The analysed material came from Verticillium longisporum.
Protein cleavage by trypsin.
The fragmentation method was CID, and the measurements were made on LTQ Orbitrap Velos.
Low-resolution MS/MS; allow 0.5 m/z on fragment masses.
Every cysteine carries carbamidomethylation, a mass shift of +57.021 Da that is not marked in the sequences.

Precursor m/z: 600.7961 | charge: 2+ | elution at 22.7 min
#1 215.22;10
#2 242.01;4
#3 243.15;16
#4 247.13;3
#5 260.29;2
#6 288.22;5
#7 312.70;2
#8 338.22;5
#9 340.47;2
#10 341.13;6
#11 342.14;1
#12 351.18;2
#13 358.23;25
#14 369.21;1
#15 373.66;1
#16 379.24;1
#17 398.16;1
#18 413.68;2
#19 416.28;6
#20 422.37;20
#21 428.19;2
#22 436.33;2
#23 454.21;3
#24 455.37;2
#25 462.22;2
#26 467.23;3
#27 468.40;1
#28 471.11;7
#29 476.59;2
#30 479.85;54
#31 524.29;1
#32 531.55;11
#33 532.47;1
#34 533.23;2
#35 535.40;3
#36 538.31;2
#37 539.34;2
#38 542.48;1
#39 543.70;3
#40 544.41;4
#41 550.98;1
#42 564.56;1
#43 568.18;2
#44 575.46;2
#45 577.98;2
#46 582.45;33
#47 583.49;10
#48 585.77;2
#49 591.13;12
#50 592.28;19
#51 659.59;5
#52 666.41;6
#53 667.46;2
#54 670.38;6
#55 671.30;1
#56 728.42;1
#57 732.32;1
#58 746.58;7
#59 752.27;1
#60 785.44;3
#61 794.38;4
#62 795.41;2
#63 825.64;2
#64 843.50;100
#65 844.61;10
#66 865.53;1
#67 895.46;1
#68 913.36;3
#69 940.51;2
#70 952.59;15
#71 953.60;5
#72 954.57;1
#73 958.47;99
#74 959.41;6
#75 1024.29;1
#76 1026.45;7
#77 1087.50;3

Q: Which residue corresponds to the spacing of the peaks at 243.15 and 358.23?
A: The step is 115.08; aspartate (D) has residue mass 115.03 and matches it.

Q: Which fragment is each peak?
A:
a2	215.22
b2	243.15
y2	288.22
b3	358.23
y3	416.28
y7^2	422.37
y8^2	479.85
y4	531.55
y4 isotope	532.47
y9^2	544.41
b6	670.38
b6 isotope	671.30
y6	746.58
b7	785.44
y7	843.50
y7 isotope	844.61
b8	913.36
y8-H2O	940.51
y8	958.47
y8 isotope	959.41
b9	1026.45
y9	1087.50

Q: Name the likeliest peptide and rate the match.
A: IEDPSQDQLR (prob. 0.99)

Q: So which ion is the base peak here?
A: The ion y7 accounts for m/z 843.50: the last 7 residues (PSQDQLR), charge 1+.

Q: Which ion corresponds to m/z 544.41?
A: That peak, m/z 544.41, is y9^2: the last 9 residues (EDPSQDQLR), charge 2+.

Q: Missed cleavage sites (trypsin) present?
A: None.

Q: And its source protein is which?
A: Lysine-specific metallo-endopeptidase domain-containing protein (HYQ45_008781, A0A8I3AQJ8), residues 203 to 212 (other genes whose proteins hold it: 1).